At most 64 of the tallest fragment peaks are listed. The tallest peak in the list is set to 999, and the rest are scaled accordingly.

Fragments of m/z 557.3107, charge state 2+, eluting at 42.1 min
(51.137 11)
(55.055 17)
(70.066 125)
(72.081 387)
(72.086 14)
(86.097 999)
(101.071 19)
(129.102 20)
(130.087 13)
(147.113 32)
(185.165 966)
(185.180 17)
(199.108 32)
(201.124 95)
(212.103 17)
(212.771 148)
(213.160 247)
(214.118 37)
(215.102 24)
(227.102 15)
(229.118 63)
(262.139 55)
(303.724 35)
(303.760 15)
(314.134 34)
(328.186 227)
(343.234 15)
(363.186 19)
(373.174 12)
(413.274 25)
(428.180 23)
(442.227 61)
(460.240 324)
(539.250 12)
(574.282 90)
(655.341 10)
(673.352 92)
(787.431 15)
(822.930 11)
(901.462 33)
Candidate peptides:
1. LVDIVNPTDK: 99%
Elemental formula: C49H84N12O17; Organism: Fructobacillus tropaeoli; Precursor neutral mass: 1112.607 Da
Annotated peaks: 70.07 P immonium; 72.08 V immonium; 86.10 L/I immonium; 129.10 y1-H2O; 130.09 y1-NH3; 147.11 y1; 185.17 a2; 199.11 int. PT; 201.12 int. DI-CO; 212.10 int. NP; 213.16 b2; 214.12 int. VN; 215.10 int. VD; 229.12 int. DI; 262.14 y2; 314.13 int. PTD; 328.19 b3; 363.19 y3; 428.18 int. NPTD; 442.23 y4-H2O; 460.24 y4; 574.28 y5; 655.34 y6-H2O; 673.35 y6; 901.46 y8

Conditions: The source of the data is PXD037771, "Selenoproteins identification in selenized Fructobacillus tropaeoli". The sample under study is from Fructobacillus tropaeoli. Experimental condition: strain: CRL 2034; material: cell-free extract; medium: MRSf; time: 24 h growth; extract: size-exclusion chromatography selenium peak fraction, trypsin digest. Protein cleavage by trypsin. MS2 spectra: HCD, acquired on Q Exactive HF.